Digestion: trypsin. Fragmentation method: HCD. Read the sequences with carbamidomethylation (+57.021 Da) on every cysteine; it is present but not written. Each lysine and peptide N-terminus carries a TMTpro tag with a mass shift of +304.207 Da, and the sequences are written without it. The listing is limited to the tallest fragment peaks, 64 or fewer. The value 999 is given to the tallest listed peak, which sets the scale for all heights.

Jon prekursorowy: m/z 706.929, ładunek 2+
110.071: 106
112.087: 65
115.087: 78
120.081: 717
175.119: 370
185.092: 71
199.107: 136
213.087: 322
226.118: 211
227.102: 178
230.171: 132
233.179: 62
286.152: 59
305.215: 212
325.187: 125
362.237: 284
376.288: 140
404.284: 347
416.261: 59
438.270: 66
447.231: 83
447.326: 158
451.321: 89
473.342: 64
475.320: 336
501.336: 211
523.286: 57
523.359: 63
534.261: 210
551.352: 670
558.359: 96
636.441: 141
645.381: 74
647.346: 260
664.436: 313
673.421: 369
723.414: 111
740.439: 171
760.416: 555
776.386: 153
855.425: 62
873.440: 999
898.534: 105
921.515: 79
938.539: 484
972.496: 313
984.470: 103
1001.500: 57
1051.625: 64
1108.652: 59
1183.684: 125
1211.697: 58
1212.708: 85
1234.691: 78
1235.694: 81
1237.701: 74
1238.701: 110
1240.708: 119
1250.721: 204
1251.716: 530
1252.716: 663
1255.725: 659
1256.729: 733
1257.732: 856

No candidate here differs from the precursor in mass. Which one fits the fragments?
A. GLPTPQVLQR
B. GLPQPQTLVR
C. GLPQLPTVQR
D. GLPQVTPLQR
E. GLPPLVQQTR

Candidate A, GLPTPQVLQR. b and y ions with a match: 9 for A, 5 for B, 5 for C, 6 for D and 5 for E.

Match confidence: very high, 99%
Peaks accounted for: [(112.087, "Imm-R-NH3"), (175.119, "y_1"), (286.152, "y_2-NH3"), (305.215, "whole tag"), (362.237, "b_1"), (416.261, "y_3"), (447.326, "a_2"), (475.320, "b_2"), (673.421, "b_4"), (723.414, "y_6-NH3"), (740.439, "y_6"), (898.534, "b_6"), (921.515, "y_8-NH3"), (938.539, "y_8"), (1051.625, "y_9")]